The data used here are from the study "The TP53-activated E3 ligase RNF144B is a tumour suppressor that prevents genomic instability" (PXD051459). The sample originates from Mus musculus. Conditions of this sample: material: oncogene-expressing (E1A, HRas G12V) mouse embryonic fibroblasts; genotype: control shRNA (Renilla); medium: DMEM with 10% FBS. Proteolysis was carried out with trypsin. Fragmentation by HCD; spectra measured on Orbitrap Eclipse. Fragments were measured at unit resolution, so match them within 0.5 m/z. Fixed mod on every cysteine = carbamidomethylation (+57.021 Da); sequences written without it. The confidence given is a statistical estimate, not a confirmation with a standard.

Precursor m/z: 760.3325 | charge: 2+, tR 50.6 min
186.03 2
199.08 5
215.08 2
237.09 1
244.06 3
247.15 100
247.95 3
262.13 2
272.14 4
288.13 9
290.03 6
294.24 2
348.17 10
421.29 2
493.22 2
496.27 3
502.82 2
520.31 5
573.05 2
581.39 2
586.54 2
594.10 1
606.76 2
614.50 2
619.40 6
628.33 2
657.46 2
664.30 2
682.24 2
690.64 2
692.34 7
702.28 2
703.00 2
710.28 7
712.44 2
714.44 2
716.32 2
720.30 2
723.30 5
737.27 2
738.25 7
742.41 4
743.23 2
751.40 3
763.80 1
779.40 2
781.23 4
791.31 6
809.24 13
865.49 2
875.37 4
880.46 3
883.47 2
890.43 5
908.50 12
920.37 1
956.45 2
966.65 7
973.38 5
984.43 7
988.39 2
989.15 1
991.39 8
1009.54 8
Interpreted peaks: y2 +PM 247.15; y3 +T 348.17; b2 +EC 290.03; b6 710.28; b7 +V 809.24; b8 +V 908.50; b9 +T 1009.54; b2-18 272.14; b6-18 692.34; b7-18 791.31; b8-18 890.43; b9-18 991.39; a6 682.24; a8 880.46; p-18^2 751.40
Candidate: ECPEGHVVTYTPM [very strong]
PTMs: only the fixed ones; Calculated monoisotopic mass: 1518.6483 Da; Mass error: +1.4 ppm; Backbone bonds with an ion: 7 of 12; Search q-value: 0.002; Protein match: Filamin-C (Flnc, Q8VHX6); Protein positions: 2555-2567; Measured neutral mass: 1518.650 Da; Termini: one end was not made by the enzyme; Residues the ladder does not order: E1-C2, P3-H6, P12-M13